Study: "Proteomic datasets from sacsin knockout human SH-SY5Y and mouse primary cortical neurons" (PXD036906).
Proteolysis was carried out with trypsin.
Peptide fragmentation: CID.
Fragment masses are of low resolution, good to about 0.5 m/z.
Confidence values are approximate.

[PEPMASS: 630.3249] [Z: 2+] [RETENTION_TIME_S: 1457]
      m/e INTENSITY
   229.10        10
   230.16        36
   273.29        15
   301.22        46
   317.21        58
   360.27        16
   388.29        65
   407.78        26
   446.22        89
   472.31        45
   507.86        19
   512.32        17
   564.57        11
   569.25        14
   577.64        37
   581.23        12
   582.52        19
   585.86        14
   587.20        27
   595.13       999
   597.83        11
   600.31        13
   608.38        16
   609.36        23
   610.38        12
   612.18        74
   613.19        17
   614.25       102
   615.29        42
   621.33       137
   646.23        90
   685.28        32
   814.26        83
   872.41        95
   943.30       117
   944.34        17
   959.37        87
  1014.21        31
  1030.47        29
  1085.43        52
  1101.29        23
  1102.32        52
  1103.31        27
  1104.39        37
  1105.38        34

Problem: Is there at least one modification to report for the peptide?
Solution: Yes, as follows: a TMT 6/10/11-plex tag on the N-terminus.

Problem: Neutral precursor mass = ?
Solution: 1258.635 Da, which is the difference m/z − 1.00728 multiplied by 2.

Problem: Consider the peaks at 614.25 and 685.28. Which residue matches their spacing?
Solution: The gap comes to 71.03. The residue that fits is alanine (A), residue mass 71.04.

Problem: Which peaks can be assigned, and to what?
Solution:
621.33 parent-H2O 2+
943.30 b7
614.25 b4
872.41 y8
646.23 y6
446.22 y4
959.37 y9
814.26 b6
317.21 y3
1085.43 b9
301.22 b1
615.29 b4 M+1
685.28 b5
944.34 b7 M+1

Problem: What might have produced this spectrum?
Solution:
1. (+229.16)-ASPEAEEAAR 99%

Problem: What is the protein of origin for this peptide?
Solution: Sprouty-related, EVH1 domain-containing protein 3 (Spred3, Q6P6N5), residues 285 to 294.

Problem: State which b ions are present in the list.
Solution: b1, b4, b5, b6, b7 and b9.

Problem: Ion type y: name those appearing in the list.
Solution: y3, y4, y6, y8 and y9.

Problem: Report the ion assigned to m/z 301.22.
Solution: The peak at m/z 301.22 is b1: the first residue (A), charge 1+.